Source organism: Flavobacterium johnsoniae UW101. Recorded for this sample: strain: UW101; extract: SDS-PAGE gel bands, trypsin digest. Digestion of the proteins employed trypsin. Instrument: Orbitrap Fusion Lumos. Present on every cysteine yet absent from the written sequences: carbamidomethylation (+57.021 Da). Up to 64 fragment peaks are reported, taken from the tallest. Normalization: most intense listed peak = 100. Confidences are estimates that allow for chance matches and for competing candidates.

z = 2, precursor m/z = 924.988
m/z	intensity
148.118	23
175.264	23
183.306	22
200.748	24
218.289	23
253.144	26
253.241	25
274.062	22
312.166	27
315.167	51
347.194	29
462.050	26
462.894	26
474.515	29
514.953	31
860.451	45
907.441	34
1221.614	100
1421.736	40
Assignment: ISNISIGKEEGFQVEAK [90%]
PTMs: none | Explained intensity: 35% | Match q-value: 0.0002 | Source protein: Hypothetical lipoprotein (Fjoh_3417, A5FEE3) | Protein positions: 75-91 | Organism: Flavobacterium johnsoniae | Neutral mass: 1847.961 Da
Peaks accounted for: y3 347.194 | y11 1221.614 | y13 1421.736 | b3 315.167